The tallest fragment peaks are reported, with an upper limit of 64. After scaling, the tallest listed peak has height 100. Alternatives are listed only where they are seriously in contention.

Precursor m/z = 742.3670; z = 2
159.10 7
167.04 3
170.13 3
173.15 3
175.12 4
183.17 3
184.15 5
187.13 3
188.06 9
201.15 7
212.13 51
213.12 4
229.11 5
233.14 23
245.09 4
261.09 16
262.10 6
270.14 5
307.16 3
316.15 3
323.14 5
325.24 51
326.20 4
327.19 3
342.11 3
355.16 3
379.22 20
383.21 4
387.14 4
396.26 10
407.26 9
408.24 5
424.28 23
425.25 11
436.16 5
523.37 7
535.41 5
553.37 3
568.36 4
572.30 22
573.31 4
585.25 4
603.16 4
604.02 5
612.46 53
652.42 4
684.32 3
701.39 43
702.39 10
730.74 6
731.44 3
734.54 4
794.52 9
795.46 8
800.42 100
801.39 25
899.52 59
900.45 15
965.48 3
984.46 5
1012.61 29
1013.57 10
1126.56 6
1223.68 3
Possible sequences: {"MEPNLVVEFYSR": 0.99}
Mods: none; Precursor mass error: +1.2 ppm; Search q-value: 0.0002; Precursor neutral mass: 1482.719 Da
Identified fragments:
ion	m/z
y1	175.12
a2	233.14
y2-17	245.09
b2	261.09
y3-18	407.26
y3	425.25
b5-17	568.36
y4	572.30
y4 13C	573.31
b5	585.25
y10(2+)	612.46
y5	701.39
y5 13C	702.39
y6	800.42
y6 13C	801.39
y7	899.52
y7 13C	900.45
y8	1012.61
y8 13C	1013.57
y9	1126.56
y10	1223.68

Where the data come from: Species listed for the study: Rhizobium sp. Leaf68 and Sphingomonas sp. Leaf257. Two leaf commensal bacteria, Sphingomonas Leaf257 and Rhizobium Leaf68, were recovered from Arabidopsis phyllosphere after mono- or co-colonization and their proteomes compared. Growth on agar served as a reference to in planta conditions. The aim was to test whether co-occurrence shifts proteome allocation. The sample was digested using trypsin. Precursors were fragmented using HCD; instrument: Orbitrap Fusion. Expect fragment mass errors of up to 0.5 m/z.